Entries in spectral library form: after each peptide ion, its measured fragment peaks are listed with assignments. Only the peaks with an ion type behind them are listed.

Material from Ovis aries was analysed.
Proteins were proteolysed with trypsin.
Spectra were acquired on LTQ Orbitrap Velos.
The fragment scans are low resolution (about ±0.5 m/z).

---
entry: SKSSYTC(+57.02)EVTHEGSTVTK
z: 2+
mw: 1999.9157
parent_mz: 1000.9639
Mz: [959.5, 858.5, 1448.9, 1409.8, 1280.7, 721.5, 592.4, 1347.8, 1058.7, 960.6, 1449.8, 1042.7, 1187.7, 943.5, 1410.7, 1143.7, 1059.7, 1188.7, 1348.7, 1754.9, 553.3, 1024.5, 1754.0, 1281.8, 636.4, 347.2, 840.4, 814.5, 1169.7, 806.8, 1466.7, 448.3, 877.5, 703.5, 1611.9, 1025.6, 654.5, 926.4, 1043.6, 796.6, 1144.5, 593.4, 925.5, 1612.9, 1262.7]
RelativeIntensity: [999, 706, 580, 473, 466, 448, 438, 436, 425, 382, 376, 321, 296, 285, 271, 202, 200, 195, 179, 177, 177, 170, 166, 161, 156, 152, 150, 143, 141, 135, 133, 124, 122, 122, 119, 117, 112, 110, 108, 101, 99, 96, 91, 90, 88]
label: ["y9+", "y8+", "y13+", "b12+", "b11+", "y7+", "y6+", "y12+", "y10+", "y9+ 13C", "y13+ 13C", "b9+", "y11+", "b8+", "b12+ 13C", "b10+", "y10+ 13C", "y11+ 13C", "y12+ 13C", "b16+ 13C", "b5+", "b9-H2O+", "b16+", "b11+ 13C", "b6-H2O+", "y3+", "y8-H2O+", "b7+", "y11-H2O+", "y14++", "b13+", "y4+", "b16++", "y7-H2O+", "y14+", "b9-H2O+ 13C", "b6+", "b8-NH3+", "b9+ 13C", "b7-H2O+", "b10+ 13C", "y6+ 13C", "b8-H2O+", "y14+ 13C", "b11-H2O+"]
Est. probability: 99%

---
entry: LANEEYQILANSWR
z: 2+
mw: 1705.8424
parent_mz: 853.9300
Mz: [633.4, 746.5, 562.3, 961.6, 987.7, 944.6, 1150.8, 859.5, 1074.8, 1145.7, 448.2, 1057.6, 747.5, 616.4, 729.5, 545.4, 988.8, 1279.9, 1146.8, 1151.8, 361.3, 860.6, 1259.8, 615.5, 634.5, 1075.7, 970.6, 557.4, 703.4, 945.5, 797.5, 728.5, 1260.9, 617.4, 720.5, 962.7, 1133.8]
RelativeIntensity: [999, 782, 500, 352, 322, 314, 293, 285, 264, 259, 233, 221, 196, 184, 160, 130, 121, 121, 112, 112, 99, 94, 85, 84, 84, 81, 80, 77, 76, 74, 72, 70, 70, 68, 67, 64, 63]
label: ["y5+", "y6+", "y4+", "b8+", "y8+", "b8-NH3+", "y9+", "y7+", "b9+", "b10+", "y3+", "b9-NH3+", "y6+ 13C", "y5-NH3+", "y6-NH3+", "y4-NH3+", "y8+ 13C", "y10+", "b10+ 13C", "y9+ 13C", "y2+", "y7+ 13C", "b11+", "y5-H2O+", "y5+ 13C", "b9+ 13C", "y8-NH3+", "b5+", "b6-NH3+", "b8-NH3+ 13C", "y13++", "y6-H2O+", "b11+ 13C", "y5-NH3+ 13C", "b6+", "b8+ 13C", "y9-NH3+"]
Est. probability: 99%

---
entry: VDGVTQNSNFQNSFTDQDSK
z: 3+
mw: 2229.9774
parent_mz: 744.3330
Mz: [693.5, 840.4, 931.1, 592.4, 841.4, 927.4, 371.1, 1041.6, 714.5, 600.4, 915.4, 272.1, 696.4, 1024.5, 1023.5, 820.6, 1042.7, 477.3, 928.4, 880.6, 694.3, 1169.7, 234.2, 349.3, 353.2, 675.4, 816.5, 1062.6, 1025.5, 770.2]
RelativeIntensity: [999, 718, 591, 485, 476, 391, 379, 344, 341, 339, 322, 309, 300, 277, 219, 189, 188, 178, 175, 162, 160, 158, 154, 152, 134, 130, 122, 121, 119, 116]
label: ["y6+", "y7+", "y16++", "y5+", "y7+ 13C", "y8+", "b4+", "y9+", "b7+", "b6+", "b9+", "b3+", "b13++", "y9-NH3+", "y9-H2O+", "b15++", "y9+ 13C", "y4+", "y8+ 13C", "y15++", "y6+ 13C", "y10+", "y2+", "y3+", "b4-H2O+", "y6-H2O+", "y14++", "b10+", "y9-NH3+ 13C", "b14++"]
Est. probability: 99%

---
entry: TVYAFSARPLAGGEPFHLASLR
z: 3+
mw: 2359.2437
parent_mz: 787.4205
Mz: [1080.9, 999.4, 940.6, 890.3, 963.9, 559.4, 696.4, 896.4, 446.3, 941.6, 897.5, 993.7, 901.8, 958.2, 843.7, 364.1, 697.5, 375.3, 1177.8]
RelativeIntensity: [999, 773, 680, 447, 413, 365, 360, 265, 231, 217, 163, 158, 155, 141, 124, 115, 101, 98, 92]
label: ["y20++", "y19++", "y8+", "y17++", "y18++", "y5+", "y6+", "b8+", "y4+", "y8+ 13C", "b8+ 13C", "b19++", "b17++", "b18++", "y7+", "b3+", "y6+ 13C", "y3+", "b11+"]
Est. probability: 99%

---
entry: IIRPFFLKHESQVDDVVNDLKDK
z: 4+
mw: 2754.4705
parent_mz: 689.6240
Mz: [732.5, 831.6, 963.3, 832.6, 733.4, 1015.8, 503.5, 618.4, 913.5, 814.6, 887.6, 749.2, 871.3, 904.6, 1016.7, 774.6, 1160.8, 888.7, 523.4, 641.6, 856.3, 609.4, 262.1, 619.4, 504.4]
RelativeIntensity: [999, 848, 546, 415, 330, 329, 327, 327, 311, 308, 280, 263, 252, 206, 175, 169, 156, 137, 133, 124, 121, 120, 118, 117, 103]
label: ["y6+", "y7+", "b16++", "y7+ 13C", "y6+ 13C", "b8+", "y4+", "y5+", "b15++", "y7-NH3+", "b7+", "b12++", "y15++", "b15-H2O++", "b8+ 13C", "b6+", "y10+", "b7+ 13C", "y9++", "b10++", "b14++", "b5-H2O+ or b15+++", "y2+", "y5+ 13C", "y4+ 13C"]
Est. probability: 99%

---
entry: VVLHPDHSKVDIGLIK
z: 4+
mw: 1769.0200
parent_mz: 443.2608
Mz: [171.2, 524.9, 661.6, 199.2, 543.6, 147.1, 729.9, 658.6, 757.8, 409.2, 260.2]
RelativeIntensity: [999, 739, 656, 486, 157, 128, 93, 82, 80, 71, 60]
label: ["a2+", "y14+++", "b6+ or y12++", "b2+", "y5+", "y1+", "y13++", "y6+", "y7+", "y11+++", "y2+"]
Est. probability: 99%